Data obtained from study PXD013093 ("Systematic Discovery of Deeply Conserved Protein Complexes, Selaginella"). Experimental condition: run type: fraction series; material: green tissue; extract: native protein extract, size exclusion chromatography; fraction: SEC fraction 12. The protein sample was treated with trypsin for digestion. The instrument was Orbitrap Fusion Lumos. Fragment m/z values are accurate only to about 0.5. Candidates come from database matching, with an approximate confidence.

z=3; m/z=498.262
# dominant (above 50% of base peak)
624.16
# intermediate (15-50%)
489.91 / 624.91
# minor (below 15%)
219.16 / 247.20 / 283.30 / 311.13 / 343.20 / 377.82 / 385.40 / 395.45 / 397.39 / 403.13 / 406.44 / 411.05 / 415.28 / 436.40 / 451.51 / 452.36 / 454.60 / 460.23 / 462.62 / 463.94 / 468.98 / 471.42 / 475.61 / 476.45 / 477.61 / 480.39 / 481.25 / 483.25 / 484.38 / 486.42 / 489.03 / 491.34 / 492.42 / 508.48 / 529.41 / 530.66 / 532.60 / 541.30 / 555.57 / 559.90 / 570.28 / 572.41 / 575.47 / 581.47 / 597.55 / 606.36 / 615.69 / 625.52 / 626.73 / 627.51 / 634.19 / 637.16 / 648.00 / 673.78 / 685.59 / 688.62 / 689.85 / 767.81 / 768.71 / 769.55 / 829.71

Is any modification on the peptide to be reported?
Nope.

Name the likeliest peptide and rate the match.
FVSVHPGNFLYGR
Match probability: 95%

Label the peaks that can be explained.
m/z 247.20: b2
m/z 385.40: y6²⁺
m/z 395.45: y3
m/z 492.42: p-H2O³⁺
m/z 570.28: b5
m/z 624.16: y11²⁺
m/z 769.55: y6